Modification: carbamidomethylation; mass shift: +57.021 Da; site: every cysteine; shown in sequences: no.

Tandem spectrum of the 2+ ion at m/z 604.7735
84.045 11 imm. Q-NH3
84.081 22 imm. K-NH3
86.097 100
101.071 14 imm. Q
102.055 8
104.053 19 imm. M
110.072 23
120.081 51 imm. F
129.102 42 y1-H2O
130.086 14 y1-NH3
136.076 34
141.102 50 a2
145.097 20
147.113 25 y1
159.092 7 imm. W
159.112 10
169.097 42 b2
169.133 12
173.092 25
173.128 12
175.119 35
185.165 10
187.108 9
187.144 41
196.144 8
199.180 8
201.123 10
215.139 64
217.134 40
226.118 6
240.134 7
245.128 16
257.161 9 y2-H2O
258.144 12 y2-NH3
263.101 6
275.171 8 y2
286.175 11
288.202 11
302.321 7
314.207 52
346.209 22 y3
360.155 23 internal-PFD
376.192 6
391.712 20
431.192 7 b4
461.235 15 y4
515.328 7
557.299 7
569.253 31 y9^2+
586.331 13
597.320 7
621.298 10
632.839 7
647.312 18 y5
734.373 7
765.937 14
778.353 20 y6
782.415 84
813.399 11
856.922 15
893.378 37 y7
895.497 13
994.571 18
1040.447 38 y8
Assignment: APFDMWDAQK
Match confidence: secure
Modified residues: none
Elemental formula: C55H77N13O16S
Calculated mass: 1207.5332 Da
Share of listed intensity explained: 39%
Cleavages seen: 9 of 9
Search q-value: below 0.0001
Source protein: Heat shock protein HSP 90-alpha (QR46_4218, A0A132NNY9)
Organism: Giardia duodenalis
Residues whose order the peaks leave open: none

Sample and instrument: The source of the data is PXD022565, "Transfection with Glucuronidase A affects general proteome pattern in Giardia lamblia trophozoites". Source species: Giardia duodenalis assemblage B. Sample conditions: strain: WBC6; material: trophozoites; genotype: wild type (untransfected); medium: modified TYI-S-33. Proteolysis was carried out with trypsin. Instrument = Q Exactive HF; fragmentation = HCD.